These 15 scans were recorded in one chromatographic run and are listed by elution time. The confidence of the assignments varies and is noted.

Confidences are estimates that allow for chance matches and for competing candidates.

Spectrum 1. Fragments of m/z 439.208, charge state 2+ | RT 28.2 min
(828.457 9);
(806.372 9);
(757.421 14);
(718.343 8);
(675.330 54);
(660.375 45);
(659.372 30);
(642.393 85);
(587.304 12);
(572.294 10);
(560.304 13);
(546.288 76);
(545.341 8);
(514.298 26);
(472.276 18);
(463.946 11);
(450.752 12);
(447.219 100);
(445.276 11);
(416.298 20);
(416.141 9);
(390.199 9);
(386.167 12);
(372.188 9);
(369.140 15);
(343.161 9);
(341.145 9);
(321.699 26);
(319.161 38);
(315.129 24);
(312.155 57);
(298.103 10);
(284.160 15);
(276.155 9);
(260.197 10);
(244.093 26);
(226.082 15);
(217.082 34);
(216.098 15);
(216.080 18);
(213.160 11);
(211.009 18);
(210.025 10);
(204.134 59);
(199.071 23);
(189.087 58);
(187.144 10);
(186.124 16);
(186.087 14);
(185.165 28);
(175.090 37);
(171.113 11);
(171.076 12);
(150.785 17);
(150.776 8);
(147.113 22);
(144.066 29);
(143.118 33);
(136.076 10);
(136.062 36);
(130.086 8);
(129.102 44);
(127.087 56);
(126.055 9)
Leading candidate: AMDDANLK (prob. 90%)
Backbone bonds with an ion: 6 of 7
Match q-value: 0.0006
Order not fixed by the main ion series: A5-N6
What each peak is: y1 = 147.11 | y2 = 260.20 | y4 = 445.28 | y5 = 560.30 | y6 = 675.33 | y7 = 806.37 | y1-H2O = 129.10 | y1-NH3 = 130.09 | a2 = 175.09

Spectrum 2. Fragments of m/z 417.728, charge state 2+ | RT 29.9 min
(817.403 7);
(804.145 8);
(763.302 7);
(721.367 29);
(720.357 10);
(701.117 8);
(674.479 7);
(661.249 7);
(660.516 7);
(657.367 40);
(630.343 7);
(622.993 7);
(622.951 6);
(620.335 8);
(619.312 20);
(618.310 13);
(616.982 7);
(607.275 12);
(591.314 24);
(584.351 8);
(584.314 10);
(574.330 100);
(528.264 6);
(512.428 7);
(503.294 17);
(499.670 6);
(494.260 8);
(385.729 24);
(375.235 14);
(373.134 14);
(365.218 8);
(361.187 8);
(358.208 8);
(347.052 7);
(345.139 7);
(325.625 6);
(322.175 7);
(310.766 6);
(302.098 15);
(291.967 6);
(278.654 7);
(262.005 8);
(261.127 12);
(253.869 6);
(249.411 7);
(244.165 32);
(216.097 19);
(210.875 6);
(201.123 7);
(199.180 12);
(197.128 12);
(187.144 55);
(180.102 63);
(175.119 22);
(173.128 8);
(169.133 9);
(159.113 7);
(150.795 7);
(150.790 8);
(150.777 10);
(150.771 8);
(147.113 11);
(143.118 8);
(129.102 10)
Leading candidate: IM[Oxidation]AQSLR (prob. 98%)
Backbone bonds with an ion: 5 of 6
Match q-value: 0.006
Protein's organism: Chlamydomonas reinhardtii
Order not fixed by the main ion series: S5-L6
What each peak is: y1 = 175.12 | y3 = 375.24 | y4 = 503.29 | y5 = 574.33 | y6 = 721.37 | y6 2+ = 361.19 | b2 = 261.13 | y3-NH3 = 358.21 | y6-CH4SO = 657.37 | b2-CH4SO = 197.13 | parent-CH4SO 2+ = 385.73

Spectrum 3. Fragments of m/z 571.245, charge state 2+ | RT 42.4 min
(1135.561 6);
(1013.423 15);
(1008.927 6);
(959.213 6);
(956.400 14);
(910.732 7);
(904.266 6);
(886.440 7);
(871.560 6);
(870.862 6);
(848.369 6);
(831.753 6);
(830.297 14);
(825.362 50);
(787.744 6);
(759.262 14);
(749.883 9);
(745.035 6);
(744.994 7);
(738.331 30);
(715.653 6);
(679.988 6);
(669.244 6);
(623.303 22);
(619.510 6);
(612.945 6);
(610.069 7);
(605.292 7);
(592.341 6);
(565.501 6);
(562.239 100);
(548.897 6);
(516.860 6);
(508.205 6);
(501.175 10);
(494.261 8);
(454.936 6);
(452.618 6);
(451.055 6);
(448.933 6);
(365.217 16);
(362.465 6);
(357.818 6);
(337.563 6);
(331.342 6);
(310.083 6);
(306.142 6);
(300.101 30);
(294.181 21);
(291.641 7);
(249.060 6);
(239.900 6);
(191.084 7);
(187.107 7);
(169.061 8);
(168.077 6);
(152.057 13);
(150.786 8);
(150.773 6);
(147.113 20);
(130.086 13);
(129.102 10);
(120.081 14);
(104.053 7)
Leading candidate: QGMSDEEAFK (prob. 99%)
Backbone bonds with an ion: 9 of 9
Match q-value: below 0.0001
Protein's organism: Chlamydomonas reinhardtii
Order not fixed by the main ion series: none
What each peak is: y1 = 147.11 | y2 = 294.18 | y3 = 365.22 | y4 = 494.26 | y5 = 623.30 | y6 = 738.33 | y7 = 825.36 | y8 = 956.40 | y9 = 1013.42 | y1-H2O = 129.10 | y1-NH3 = 130.09 | y5-H2O = 605.29 | b2-H2O = 168.08 | b2-NH3 = 169.06 | b3-NH3 = 300.10 | b5-H2O = 501.18 | b7-H2O = 759.26 | b8-H2O = 830.30 | parent-H2O 2+ = 562.24 | imm M = 104.05 | imm F = 120.08

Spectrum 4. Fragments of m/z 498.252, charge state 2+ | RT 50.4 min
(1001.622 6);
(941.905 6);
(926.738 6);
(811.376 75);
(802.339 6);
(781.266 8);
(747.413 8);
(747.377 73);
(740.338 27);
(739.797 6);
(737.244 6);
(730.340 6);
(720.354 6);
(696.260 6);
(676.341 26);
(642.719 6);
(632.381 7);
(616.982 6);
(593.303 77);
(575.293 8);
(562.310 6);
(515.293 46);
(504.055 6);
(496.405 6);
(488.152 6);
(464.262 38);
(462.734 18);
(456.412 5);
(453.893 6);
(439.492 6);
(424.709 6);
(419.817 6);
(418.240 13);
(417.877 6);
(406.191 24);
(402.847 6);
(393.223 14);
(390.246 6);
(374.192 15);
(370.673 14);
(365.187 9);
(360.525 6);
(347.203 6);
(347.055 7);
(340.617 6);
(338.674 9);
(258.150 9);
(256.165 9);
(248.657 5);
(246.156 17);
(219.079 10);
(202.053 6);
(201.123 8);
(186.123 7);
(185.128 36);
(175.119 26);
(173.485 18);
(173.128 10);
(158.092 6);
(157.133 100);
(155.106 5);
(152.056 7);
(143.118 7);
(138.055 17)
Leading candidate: ALAM[Oxidation]EAFAR (prob. 99%)
Backbone bonds with an ion: 8 of 8
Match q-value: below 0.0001
Protein's organism: Chlamydomonas reinhardtii
Order not fixed by the main ion series: none
What each peak is: y1 = 175.12 | y2 = 246.16 | y3 = 393.22 | y4 = 464.26 | y5 = 593.30 | y6 = 740.34 | y6 2+ = 370.67 | y7 = 811.38 | y7 2+ = 406.19 | y8 2+ = 462.73 | b2 = 185.13 | b3 = 256.17 | y1-NH3 = 158.09 | y5-H2O = 575.29 | y6-CH4SO = 676.34 | y6-CH4SO 2+ = 338.67 | y7-CH4SO = 747.38 | y7-CH4SO 2+ = 374.19 | a2 = 157.13 | internal-AM[Oxidation] = 219.08

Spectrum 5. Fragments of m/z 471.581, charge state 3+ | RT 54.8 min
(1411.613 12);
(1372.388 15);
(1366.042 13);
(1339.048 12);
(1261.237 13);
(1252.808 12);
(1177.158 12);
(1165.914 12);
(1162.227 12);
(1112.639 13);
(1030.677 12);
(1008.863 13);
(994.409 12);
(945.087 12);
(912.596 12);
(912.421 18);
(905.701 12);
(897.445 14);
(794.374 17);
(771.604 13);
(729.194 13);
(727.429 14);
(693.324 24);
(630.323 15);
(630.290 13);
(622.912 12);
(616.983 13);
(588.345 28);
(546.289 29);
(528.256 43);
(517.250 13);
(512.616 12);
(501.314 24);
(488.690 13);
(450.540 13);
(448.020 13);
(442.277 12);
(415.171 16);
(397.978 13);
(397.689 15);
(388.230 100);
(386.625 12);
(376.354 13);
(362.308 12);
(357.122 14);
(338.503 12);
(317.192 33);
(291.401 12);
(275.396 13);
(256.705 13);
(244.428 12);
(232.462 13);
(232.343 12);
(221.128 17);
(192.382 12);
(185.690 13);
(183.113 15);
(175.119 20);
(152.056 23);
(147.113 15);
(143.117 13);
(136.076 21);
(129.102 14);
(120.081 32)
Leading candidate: YNHLPAESLAAAR (prob. 99%)
Backbone bonds with an ion: 7 of 12
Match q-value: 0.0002
Protein's organism: Chlamydomonas reinhardtii
Order not fixed by the main ion series: Y1-H3, P5-E7
What each peak is: y1 = 175.12 | y3 = 317.19 | y4 = 388.23 | y5 = 501.31 | y6 = 588.35 | b3 = 415.17 | b4 = 528.26 | b8 = 912.42 | imm Y = 136.08

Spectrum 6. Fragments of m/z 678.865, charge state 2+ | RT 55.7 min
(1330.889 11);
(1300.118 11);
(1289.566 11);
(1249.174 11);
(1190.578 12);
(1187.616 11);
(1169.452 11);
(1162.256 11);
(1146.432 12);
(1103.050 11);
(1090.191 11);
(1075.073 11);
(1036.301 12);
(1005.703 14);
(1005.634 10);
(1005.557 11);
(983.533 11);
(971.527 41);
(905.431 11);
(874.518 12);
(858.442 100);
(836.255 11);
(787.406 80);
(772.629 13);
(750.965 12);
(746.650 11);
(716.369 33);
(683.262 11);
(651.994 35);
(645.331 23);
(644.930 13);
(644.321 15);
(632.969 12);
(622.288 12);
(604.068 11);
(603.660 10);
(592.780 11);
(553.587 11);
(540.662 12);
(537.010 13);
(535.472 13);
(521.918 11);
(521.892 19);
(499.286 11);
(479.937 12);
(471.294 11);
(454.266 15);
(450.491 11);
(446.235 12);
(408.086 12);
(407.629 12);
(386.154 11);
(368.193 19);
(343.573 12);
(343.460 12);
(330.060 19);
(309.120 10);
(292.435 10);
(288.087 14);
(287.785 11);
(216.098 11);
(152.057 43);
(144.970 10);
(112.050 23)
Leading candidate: LGSQLAAAQAAAER (prob. 90%)
Backbone bonds with an ion: 6 of 13
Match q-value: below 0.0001
Protein's organism: Chlamydomonas reinhardtii
Order not fixed by the main ion series: L1-Q4, Q9-A10, A11-R14
What each peak is: y4 = 446.24 | y6 = 645.33 | y7 = 716.37 | y8 = 787.41 | y9 = 858.44 | y10 = 971.53 | b5 = 499.29 | b4-H2O = 368.19 | a5 = 471.29

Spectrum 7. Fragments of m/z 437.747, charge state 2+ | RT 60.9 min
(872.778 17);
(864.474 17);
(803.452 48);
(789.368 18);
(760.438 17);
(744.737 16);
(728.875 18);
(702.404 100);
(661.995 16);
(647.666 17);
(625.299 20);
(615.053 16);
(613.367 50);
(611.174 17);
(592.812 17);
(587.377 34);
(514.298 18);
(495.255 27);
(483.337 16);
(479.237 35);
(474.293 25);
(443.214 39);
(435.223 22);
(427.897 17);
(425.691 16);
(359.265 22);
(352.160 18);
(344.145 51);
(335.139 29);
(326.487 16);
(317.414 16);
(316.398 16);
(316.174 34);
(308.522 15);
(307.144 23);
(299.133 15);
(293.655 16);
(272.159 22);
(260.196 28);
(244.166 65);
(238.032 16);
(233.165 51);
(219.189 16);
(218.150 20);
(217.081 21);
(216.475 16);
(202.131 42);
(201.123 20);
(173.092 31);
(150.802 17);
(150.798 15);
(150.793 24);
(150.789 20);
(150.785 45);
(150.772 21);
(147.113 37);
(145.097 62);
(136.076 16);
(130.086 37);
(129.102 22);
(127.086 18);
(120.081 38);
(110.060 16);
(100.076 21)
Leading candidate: ATDLDVLK (prob. 99%)
Backbone bonds with an ion: 7 of 7
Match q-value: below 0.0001
Protein's organism: Chlamydomonas reinhardtii
Order not fixed by the main ion series: none
What each peak is: y1 = 147.11 | y2 = 260.20 | y3 = 359.27 | y4 = 474.29 | y5 = 587.38 | y6 = 702.40 | y7 = 803.45 | b2 = 173.09 | y1-H2O = 129.10 | y1-NH3 = 130.09 | a2 = 145.10 | internal-DLD = 344.15 | internal-DLDV = 443.21

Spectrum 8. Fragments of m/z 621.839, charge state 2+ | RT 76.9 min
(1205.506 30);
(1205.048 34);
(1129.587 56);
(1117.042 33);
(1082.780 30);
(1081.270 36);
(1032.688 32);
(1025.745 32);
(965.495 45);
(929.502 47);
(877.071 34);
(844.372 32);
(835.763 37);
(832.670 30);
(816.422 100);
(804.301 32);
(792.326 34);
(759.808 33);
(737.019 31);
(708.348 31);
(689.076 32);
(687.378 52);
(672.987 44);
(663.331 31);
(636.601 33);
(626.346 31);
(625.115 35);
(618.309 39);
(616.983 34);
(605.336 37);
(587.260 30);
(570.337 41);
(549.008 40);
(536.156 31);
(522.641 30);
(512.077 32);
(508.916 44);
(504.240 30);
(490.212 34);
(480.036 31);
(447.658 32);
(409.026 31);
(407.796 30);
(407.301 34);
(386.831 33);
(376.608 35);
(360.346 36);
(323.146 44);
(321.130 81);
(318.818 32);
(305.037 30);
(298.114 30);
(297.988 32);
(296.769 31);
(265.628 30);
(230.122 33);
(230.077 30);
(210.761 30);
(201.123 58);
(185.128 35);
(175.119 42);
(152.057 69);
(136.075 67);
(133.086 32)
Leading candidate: IAELEADLAAAR (prob. 90%)
Backbone bonds with an ion: 6 of 11
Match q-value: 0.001
Protein's organism: Chlamydomonas reinhardtii
Order not fixed by the main ion series: A6-A11
What each peak is: y1 = 175.12 | y7 = 687.38 | y8 = 816.42 | y9 = 929.50 | y11 = 1129.59 | b2 = 185.13

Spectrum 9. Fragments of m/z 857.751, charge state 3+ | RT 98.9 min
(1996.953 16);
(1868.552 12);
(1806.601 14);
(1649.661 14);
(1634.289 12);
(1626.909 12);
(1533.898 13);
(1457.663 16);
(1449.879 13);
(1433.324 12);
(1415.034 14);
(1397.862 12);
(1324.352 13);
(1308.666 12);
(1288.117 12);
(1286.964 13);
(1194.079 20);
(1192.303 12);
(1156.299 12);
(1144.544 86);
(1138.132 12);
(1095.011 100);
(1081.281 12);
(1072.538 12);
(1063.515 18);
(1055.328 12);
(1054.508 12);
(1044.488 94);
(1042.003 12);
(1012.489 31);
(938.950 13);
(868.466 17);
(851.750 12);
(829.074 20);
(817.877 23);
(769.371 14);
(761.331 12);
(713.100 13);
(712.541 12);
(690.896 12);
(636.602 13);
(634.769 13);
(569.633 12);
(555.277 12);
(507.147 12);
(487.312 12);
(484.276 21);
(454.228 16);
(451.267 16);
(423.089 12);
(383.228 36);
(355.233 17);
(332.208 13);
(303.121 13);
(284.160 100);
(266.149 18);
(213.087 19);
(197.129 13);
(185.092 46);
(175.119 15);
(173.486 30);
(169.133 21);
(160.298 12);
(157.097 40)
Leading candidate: SPVVTPDIQIGHGEDAIEM[Oxidation]DLYR (prob. 90%)
Backbone bonds with an ion: 8 of 22
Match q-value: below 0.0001
Protein's organism: Chlamydomonas reinhardtii
Order not fixed by the main ion series: S1-P2, P6-Q9, G11-D20, L21-Y22
What each peak is: y1 = 175.12 | y3 = 451.27 | y13 2+ = 761.33 | y14 2+ = 817.88 | y18 2+ = 1044.49 | y19 2+ = 1095.01 | y20 2+ = 1144.54 | y21 2+ = 1194.08 | b2 = 185.09 | b3 = 284.16 | b4 = 383.23 | b5 = 484.28 | y13-CH4SO = 1457.66 | y18-CH4SO 2+ = 1012.49 | b3-H2O = 266.15 | a2 = 157.10 | a4 = 355.23 | parent-H2O 3+ = 851.75 | internal-PV-CO = 169.13 | internal-PV = 197.13 | internal-PD = 213.09 | internal-PDIQ = 454.23

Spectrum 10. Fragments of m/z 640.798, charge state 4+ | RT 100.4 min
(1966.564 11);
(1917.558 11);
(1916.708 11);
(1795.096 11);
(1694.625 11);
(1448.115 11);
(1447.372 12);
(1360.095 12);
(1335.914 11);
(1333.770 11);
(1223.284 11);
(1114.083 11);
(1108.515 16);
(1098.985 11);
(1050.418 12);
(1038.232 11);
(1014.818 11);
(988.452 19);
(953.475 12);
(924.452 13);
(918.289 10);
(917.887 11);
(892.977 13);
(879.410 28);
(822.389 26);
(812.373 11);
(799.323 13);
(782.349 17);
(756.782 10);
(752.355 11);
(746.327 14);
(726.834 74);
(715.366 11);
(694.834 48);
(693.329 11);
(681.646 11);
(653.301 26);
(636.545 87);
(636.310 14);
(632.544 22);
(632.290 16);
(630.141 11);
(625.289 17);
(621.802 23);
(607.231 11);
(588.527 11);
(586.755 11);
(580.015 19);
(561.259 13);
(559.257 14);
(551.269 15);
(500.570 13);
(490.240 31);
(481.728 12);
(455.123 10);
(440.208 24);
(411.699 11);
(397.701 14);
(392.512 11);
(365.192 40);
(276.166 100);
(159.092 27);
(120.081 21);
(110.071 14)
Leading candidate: LNHVGDWGTQFGM[Oxidation]LIEHM[Oxidation]ADTR (prob. 90%)
Backbone bonds with an ion: 10 of 21
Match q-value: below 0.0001
Protein's organism: Chlamydomonas reinhardtii
Order not fixed by the main ion series: L1-H3, V4-D6, T9-Q10, G12-M13, I15-E16, H17-D20, T21-R22
What each peak is: y2 = 276.17 | y6 = 746.33 | y8 = 988.45 | y9 2+ = 551.27 | y11 2+ = 653.30 | y12 2+ = 726.83 | y14 3+ = 561.26 | b3 = 365.19 | b6 = 636.31 | b7 = 822.39 | b7 2+ = 411.70 | b8 = 879.41 | b8 2+ = 440.21 | b10 = 1108.52 | y8-CH4SO = 924.45 | y12-CH4SO 2+ = 694.83 | y13-NH3 2+ = 782.35 | b9-H2O 2+ = 481.73 | parent-NH3 4+ = 636.55 | imm H = 110.07 | imm F = 120.08 | imm W = 159.09

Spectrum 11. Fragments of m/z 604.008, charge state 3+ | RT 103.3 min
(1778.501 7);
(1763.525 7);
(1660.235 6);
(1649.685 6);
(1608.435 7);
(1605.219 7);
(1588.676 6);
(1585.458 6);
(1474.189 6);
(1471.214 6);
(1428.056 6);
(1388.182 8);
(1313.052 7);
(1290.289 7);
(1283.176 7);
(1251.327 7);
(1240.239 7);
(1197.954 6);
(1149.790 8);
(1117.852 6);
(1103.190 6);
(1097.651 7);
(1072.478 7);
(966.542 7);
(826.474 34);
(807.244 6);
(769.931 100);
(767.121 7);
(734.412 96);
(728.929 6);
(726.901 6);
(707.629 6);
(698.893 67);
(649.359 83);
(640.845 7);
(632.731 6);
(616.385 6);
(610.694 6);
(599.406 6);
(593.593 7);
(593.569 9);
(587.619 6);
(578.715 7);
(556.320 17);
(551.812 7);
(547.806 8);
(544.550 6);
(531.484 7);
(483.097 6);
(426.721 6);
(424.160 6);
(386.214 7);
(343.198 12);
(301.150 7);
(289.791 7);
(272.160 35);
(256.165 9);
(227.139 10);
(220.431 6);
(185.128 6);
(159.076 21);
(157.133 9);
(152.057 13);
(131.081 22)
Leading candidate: SALAAVWQATVLGRPNR (prob. 90%)
Backbone bonds with an ion: 7 of 16
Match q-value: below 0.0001
Order not fixed by the main ion series: S1-A2, Q8-R14, P15-R17
What each peak is: y3 = 386.21 | y10 2+ = 556.32 | y11 2+ = 649.36 | y12 2+ = 698.89 | y13 2+ = 734.41 | y14 2+ = 769.93 | y15 2+ = 826.47 | b2 = 159.08 | b3 = 272.16 | b4 = 343.20 | y9-NH3 = 966.54 | y10-NH3 2+ = 547.81 | y11-NH3 2+ = 640.85 | a2 = 131.08 | internal-AL-CO = 157.13 | internal-AL = 185.13 | internal-ALA = 256.17 | internal-QAT = 301.15

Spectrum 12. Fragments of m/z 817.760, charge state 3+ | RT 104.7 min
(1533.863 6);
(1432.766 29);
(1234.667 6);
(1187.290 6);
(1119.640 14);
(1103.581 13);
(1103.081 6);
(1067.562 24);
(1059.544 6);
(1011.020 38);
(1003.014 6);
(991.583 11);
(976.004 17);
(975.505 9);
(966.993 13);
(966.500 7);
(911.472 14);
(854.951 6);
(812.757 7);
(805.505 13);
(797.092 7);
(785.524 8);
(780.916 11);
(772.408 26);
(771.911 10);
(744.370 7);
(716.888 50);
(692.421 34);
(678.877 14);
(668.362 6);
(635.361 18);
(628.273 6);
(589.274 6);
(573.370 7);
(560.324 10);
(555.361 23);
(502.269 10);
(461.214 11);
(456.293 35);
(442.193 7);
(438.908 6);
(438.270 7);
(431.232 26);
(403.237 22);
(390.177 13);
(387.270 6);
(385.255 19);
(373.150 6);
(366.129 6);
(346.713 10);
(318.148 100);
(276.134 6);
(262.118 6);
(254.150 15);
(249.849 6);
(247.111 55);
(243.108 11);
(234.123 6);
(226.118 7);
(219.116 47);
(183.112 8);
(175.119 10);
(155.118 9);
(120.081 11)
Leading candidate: M[Oxidation]VAIAQNFQPTDGAWIHVAPLR (prob. 99%)
Backbone bonds with an ion: 18 of 21
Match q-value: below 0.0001
Protein's organism: Chlamydomonas reinhardtii
Order not fixed by the main ion series: M1-V2, G13-A14, P20-L21
What each peak is: y1 = 175.12 | y3 = 385.26 | y4 = 456.29 | y5 = 555.36 | y6 = 692.42 | y6 2+ = 346.71 | y7 = 805.51 | y8 = 991.58 | y10 = 1119.64 | y10 2+ = 560.32 | y11 = 1234.67 | y12 2+ = 668.36 | y13 = 1432.77 | y13 2+ = 716.89 | y14 2+ = 780.92 | y16 2+ = 911.47 | y17 2+ = 975.51 | y18 2+ = 1011.02 | y19 2+ = 1067.56 | y20 2+ = 1103.08 | b2 = 247.11 | b3 = 318.15 | b4 = 431.23 | b5 = 502.27 | b7 = 744.37 | y14-H2O 2+ = 771.91 | y14-NH3 2+ = 772.41 | y17-H2O 2+ = 966.50 | y17-NH3 2+ = 966.99 | b2-CH4SO = 183.11 | b3-CH4SO = 254.15 | b5-CH4SO = 438.27 | a2 = 219.12 | a4 = 403.24 | internal-QP = 226.12 | internal-NF-CO = 234.12 | internal-QN = 243.11 | internal-NF = 262.12 | internal-FQ = 276.13 | internal-QNF = 390.18 | internal-QPTD = 442.19 | internal-AQNF = 461.21 | internal-PTDGAW = 628.27 | imm F = 120.08 | y17 2+ isotope = 976.00 | y20 2+ isotope = 1103.58

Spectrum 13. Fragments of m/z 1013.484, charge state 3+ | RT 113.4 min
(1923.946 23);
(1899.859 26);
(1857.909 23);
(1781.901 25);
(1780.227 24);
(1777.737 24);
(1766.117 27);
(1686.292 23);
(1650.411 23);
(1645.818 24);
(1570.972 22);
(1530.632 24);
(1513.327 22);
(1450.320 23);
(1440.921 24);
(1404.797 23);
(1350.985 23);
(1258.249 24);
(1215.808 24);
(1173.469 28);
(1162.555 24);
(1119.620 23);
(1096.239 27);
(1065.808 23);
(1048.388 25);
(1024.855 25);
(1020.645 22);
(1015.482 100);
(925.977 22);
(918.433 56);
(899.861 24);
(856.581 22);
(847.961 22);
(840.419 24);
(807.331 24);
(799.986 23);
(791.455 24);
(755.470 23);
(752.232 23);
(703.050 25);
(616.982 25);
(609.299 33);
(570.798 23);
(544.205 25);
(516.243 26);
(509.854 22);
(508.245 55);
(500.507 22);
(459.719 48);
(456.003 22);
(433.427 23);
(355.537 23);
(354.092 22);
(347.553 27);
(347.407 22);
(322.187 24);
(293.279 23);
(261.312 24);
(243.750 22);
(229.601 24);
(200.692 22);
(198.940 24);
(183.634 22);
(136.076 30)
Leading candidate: GTSAQAAGTLLAVDDDLYNFPPPDGTEFR (prob. 60%)
What each peak is: y2 = 322.19 | y5 = 609.30 | y8 = 918.43 | y8 2+ = 459.72 | y9 = 1015.48 | y9 2+ = 508.25 | y10 = 1162.56 | b6 = 516.24 | b10-H2O = 840.42 | imm Y = 136.08

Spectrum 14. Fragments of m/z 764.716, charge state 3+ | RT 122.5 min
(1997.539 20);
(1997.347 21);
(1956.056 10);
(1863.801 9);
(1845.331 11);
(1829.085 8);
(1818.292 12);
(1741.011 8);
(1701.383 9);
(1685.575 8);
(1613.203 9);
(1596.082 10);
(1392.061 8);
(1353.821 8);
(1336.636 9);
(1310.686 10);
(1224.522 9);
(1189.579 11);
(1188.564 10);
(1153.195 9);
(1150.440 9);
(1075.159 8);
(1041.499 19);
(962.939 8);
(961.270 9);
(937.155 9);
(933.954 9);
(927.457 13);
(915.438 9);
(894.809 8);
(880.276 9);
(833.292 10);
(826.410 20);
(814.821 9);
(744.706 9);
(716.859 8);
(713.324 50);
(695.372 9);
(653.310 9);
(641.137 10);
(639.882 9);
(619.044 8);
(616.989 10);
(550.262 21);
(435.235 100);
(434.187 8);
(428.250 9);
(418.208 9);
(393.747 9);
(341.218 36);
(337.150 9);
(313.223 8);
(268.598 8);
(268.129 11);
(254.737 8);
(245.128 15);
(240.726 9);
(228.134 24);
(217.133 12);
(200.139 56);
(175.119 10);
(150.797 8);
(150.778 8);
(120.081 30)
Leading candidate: NLLSPSTPFFFNTLYDPYR (prob. 99%)
Backbone bonds with an ion: 11 of 18
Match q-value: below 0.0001
Protein's organism: Chlamydomonas reinhardtii
Order not fixed by the main ion series: N1-L2, P5-F10, P17-Y18
What each peak is: y1 = 175.12 | y3 = 435.24 | y4 = 550.26 | y5 = 713.32 | y6 = 826.41 | y7 = 927.46 | y8 = 1041.50 | y9 = 1188.56 | b2 = 228.13 | b3 = 341.22 | b4 = 428.25 | y3-NH3 = 418.21 | b7-H2O = 695.37 | a2 = 200.14 | a3 = 313.22 | internal-PF-CO = 217.13 | internal-PF = 245.13 | internal-PFFFN = 653.31 | imm F = 120.08

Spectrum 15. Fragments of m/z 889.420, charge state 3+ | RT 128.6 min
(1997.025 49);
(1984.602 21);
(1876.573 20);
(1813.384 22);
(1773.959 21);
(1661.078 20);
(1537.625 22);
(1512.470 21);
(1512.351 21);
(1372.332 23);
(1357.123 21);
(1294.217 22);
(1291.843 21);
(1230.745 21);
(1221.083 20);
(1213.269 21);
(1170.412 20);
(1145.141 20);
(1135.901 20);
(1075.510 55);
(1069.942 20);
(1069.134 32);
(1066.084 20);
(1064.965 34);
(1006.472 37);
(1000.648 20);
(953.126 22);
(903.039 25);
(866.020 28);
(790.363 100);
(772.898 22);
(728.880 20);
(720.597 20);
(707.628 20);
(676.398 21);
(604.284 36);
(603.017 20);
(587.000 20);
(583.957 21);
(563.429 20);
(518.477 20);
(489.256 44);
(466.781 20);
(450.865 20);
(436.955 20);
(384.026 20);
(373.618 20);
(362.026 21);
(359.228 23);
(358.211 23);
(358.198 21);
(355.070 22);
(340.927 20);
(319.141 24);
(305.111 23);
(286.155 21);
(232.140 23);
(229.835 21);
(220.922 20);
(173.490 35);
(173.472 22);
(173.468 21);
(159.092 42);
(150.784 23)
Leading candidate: GFNPAEVAEQYGQSLWVWDWAGR (prob. 90%)
Backbone bonds with an ion: 6 of 22
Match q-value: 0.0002
Protein's organism: Chlamydomonas reinhardtii
Order not fixed by the main ion series: G1-N3, P4-L15, W16-V17, W20-A21, G22-R23
What each peak is: y2 = 232.14 | y4 = 489.26 | y5 = 604.28 | y6 = 790.36 | y8 = 1075.51 | b3 = 319.14 | imm W = 159.09

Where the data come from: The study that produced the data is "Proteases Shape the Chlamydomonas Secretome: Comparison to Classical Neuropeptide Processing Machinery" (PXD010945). Source species: Chlamydomonas reinhardtii. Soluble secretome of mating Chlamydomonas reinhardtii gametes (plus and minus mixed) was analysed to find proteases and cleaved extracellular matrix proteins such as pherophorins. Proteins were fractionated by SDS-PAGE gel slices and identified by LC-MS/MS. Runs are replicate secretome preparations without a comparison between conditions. Sample details: material: soluble secretome of mating gametes; extract: SDS-PAGE gel slice, tryptic digest. The proteins had been digested by trypsin. Spectra were acquired on Orbitrap Fusion.